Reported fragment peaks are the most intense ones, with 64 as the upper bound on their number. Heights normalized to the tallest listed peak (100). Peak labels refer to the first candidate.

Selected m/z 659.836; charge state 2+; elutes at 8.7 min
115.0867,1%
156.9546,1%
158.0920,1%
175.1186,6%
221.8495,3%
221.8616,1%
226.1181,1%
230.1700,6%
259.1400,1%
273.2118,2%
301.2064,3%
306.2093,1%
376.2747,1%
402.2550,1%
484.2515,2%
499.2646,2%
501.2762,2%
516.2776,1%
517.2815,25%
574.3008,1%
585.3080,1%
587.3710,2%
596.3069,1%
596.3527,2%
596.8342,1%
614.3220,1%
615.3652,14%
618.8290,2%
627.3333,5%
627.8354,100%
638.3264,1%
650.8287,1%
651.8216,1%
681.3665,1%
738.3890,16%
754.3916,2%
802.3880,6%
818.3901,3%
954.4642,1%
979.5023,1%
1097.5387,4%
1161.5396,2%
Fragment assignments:
- 175.1186: y1 +R
- 501.2762: y4 +PQT
- 802.3880: y7 +GPM[+15.9949]
- 301.2064: b1 +[+229.1629]-A
- 402.2550: b2 +T
- 517.2815: b3 +D
- 574.3008: b4 +G
- 818.3901: b6 +PM[+15.9949]
- 158.0920: y1-NH3
- 259.1400: y2-NH3
- 484.2515: y4-NH3
- 681.3665: y6-CH4SO
- 738.3890: y7-CH4SO
- 954.4642: y9-CH4SO
- 499.2646: b3-H2O
- 754.3916: b6-CH4SO
- 979.5023: b8-CH4SO
- 273.2118: a1
- 627.8354: parent-CH4SO++
- 650.8287: parent-H2O++
- 230.1700: whole tag
Best candidate: [+229.1629]-ATDGPM[+15.9949]PQTR [98%]
PTMs: a TMT 6/10/11-plex tag on the N-terminus and oxidation on M6
Elemental formula: C51[13C]4H92N15[15N]O19S
Calculated mass: 1317.6550 Da
Matched intensity: 79%
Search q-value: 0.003
Protein: Elongation factor Tu (tuf, A0ABX6NCX7)
Organism: Oceanidesulfovibrio marinus
Order not shown by the fragments: P5-M6, P7-T9

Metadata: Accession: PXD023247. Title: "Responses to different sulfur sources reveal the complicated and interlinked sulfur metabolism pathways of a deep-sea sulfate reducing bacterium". The sample was taken from Oceanidesulfovibrio marinus. Sample details: run type: fraction series; strain: CS1; material: cells. Digestion protease: trypsin. MS2 spectra: HCD, acquired on Q Exactive Plus.